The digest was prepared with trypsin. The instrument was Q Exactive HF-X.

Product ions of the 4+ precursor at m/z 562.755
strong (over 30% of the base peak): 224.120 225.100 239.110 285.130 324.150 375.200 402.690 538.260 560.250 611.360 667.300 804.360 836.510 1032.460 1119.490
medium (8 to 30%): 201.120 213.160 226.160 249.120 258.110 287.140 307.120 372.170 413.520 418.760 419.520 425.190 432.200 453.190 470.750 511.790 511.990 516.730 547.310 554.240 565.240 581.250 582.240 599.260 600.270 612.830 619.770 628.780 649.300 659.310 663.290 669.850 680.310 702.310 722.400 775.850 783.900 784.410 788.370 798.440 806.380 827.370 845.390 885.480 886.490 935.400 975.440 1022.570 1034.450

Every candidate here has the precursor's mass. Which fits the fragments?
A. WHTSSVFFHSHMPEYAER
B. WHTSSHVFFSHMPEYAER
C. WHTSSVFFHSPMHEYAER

Option C: WHTSSVFFHSPMHEYAER.

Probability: 99%
Fragment annotation:
375.200  y3
538.260  y4
667.300  y5
804.360  y6
402.690  y6²⁺
935.400  y7
1032.460  y8
516.730  y8²⁺
1119.490  y9
560.250  y9²⁺
628.780  y10²⁺
419.520  y10³⁺
702.310  y11²⁺
775.850  y12²⁺
324.150  b2
425.190  b3
599.260  b5
845.390  b7
287.140  y2-NH3
649.300  y5-H2O
619.770  y10-H2O²⁺
581.250  b5-H2O
680.310  b6-H2O
827.370  b7-H2O
225.100  int(HS)
432.200  int(FFH)
453.190  int(HSPM)